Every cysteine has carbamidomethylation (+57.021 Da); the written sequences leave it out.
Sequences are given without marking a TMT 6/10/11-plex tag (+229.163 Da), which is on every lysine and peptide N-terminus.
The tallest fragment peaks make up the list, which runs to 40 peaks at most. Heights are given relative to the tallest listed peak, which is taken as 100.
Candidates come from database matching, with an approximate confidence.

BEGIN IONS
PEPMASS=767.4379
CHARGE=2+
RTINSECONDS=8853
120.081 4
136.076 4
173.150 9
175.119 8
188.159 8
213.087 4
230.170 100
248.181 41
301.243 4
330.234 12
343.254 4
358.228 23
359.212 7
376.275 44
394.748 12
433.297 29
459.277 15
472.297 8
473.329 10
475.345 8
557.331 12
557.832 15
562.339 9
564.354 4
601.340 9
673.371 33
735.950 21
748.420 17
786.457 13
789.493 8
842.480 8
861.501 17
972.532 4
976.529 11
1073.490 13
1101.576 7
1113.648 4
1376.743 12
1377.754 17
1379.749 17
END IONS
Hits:
1. QTVDLWEGK	confident
Molecular formula: C64[13C]8H114N14[15N]2O20
Precursor mass error: +0.5 ppm
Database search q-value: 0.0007
Termini: one end was not made by the enzyme
Order not shown by the fragments: none
Matched peaks: cleaved tag at 230.170, a1 at 330.234, b1 at 358.228, y1 at 376.275, y2 at 433.297, b2 at 459.277, y3 at 562.339, b4 at 673.371, y4 at 748.420, b5 at 786.457, y5 at 861.501, b6 at 972.532, y6 at 976.529, b7 at 1101.576

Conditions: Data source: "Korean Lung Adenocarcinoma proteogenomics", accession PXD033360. The biological material was derived from Homo sapiens. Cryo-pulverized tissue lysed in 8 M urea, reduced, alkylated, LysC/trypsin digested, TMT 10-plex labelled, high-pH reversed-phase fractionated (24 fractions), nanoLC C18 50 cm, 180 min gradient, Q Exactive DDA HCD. Cleavage enzyme: trypsin. The spectra come from Q Exactive, and fragmentation was by HCD.